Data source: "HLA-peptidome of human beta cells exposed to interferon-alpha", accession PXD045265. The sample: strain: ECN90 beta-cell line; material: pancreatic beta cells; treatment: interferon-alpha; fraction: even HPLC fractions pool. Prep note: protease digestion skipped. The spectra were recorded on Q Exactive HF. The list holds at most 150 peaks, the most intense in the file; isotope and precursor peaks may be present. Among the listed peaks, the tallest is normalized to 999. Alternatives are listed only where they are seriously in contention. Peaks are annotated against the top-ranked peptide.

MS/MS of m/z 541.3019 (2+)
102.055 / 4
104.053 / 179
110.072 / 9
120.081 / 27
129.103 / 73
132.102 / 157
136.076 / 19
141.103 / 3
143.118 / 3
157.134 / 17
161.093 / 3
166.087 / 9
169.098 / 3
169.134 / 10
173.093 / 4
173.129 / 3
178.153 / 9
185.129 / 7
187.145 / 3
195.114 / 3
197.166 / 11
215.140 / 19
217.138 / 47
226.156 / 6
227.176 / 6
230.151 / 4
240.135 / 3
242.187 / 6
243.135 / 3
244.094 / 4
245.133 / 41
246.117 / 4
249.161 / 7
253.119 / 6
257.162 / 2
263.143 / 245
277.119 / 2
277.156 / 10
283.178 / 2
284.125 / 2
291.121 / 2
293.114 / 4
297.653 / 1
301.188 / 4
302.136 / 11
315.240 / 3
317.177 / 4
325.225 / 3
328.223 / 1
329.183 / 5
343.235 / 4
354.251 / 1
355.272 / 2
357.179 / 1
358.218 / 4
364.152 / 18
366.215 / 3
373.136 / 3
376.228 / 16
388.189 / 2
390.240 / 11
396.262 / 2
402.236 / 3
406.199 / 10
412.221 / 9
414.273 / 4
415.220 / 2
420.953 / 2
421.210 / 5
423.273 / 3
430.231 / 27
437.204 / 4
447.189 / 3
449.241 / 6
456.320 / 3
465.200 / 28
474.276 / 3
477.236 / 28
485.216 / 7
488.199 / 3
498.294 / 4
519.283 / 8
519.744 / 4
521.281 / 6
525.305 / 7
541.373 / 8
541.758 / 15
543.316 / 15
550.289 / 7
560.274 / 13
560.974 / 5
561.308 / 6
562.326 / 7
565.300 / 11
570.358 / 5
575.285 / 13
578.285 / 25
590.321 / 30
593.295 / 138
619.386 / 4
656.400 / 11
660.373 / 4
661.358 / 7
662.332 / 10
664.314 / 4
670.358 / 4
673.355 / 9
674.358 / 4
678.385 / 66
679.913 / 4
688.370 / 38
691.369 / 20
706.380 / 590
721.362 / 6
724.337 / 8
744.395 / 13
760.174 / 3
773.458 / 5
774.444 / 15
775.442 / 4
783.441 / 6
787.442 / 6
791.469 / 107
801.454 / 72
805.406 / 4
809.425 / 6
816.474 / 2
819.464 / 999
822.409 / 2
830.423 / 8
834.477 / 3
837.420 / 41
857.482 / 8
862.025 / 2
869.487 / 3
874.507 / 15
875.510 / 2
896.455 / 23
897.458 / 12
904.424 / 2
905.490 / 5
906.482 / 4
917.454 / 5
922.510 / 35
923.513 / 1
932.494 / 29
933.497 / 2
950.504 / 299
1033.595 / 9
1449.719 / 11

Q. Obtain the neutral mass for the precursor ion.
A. 1080.589 Da, i.e. (m/z − 1.00728) × 2.

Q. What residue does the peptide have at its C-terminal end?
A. L/I = leucine or isoleucine.

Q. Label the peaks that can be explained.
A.
ion	m/z
y1+	132.10
y2+	263.14
y3+	376.23
b2+	230.15
b3+	301.19
b4+	430.23
b5+	593.30
b6+	706.38
b7+	819.46
b8+	950.50
y2-H2O+	245.13
y3-H2O+	358.22
b3-H2O+	283.18
b4-H2O+	412.22
b5-H2O+	575.29
b6-H2O+	688.37
b7-H2O+	801.45
b8-H2O+	932.49
a4+	402.24
a5+	565.30
a6+	678.39
a7+	791.47
a8+	922.51
internal TA	173.09
internal IL	227.18
internal YI-CO	249.16
internal YI	277.16
internal TAE-H2O	284.13
internal EY	293.11
internal TAE	302.14
internal AEY	364.15
internal EYI-H2O	388.19
internal YIL	390.24
internal EYI	406.20
internal TAEY	465.20
internal AEYI	477.24
internal EYIL	519.28
internal YILM	521.28
imm. E	102.06
imm. M	104.05
imm. Y	136.08
a8+ 13C	923.51
b8-H2O+ 13C	933.50

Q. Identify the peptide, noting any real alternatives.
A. KTAEYILML, 99%